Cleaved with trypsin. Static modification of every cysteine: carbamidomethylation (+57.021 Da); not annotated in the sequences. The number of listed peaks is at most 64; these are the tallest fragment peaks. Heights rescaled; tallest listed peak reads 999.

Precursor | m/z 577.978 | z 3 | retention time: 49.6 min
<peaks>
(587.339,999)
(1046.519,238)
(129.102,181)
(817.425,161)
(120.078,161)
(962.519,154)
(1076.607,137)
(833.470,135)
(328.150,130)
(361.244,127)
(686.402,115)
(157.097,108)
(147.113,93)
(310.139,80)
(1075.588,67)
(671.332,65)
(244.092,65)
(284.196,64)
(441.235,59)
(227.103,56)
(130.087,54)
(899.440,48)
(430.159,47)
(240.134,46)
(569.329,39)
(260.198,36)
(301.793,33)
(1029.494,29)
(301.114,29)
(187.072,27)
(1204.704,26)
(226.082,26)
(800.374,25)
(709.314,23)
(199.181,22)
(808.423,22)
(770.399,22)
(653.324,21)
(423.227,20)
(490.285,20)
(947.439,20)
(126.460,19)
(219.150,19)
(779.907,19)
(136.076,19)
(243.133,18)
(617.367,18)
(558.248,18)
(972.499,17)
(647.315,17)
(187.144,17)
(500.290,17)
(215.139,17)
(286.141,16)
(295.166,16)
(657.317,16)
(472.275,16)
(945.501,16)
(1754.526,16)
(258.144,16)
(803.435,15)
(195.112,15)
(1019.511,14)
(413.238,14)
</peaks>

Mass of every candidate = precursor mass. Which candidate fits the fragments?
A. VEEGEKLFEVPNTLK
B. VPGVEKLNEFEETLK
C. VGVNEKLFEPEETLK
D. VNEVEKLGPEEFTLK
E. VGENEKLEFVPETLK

Chosen: E (VGENEKLEFVPETLK).

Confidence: near certain
Assignments: 120.08 immonium F, 129.10 a2, 130.09 y1-NH3, 147.11 y1, 157.10 b2, 187.07 internal GE, 187.14 internal TL-CO, 215.14 internal TL, 226.08 internal EN-H2O, 227.10 internal PE, 243.13 internal LE, 244.09 internal EN, 258.14 a3, 260.20 y2, 286.14 b3, 301.11 internal GEN, 310.14 internal PET-H2O, 328.15 internal PET, 361.24 y3, 430.16 internal GENE, 441.24 internal PETL, 472.28 y4-H2O, 490.29 y4, 569.33 y5-H2O, 587.34 y5, 657.32 b6, 686.40 y6, 770.40 b7, 779.91 y13-NH3 2+, 808.42 y14-NH3 2+, 833.47 y7, 899.44 b8, 945.50 y8-NH3, 962.52 y8, 1029.49 b9-NH3, 1046.52 b9, 1075.59 y9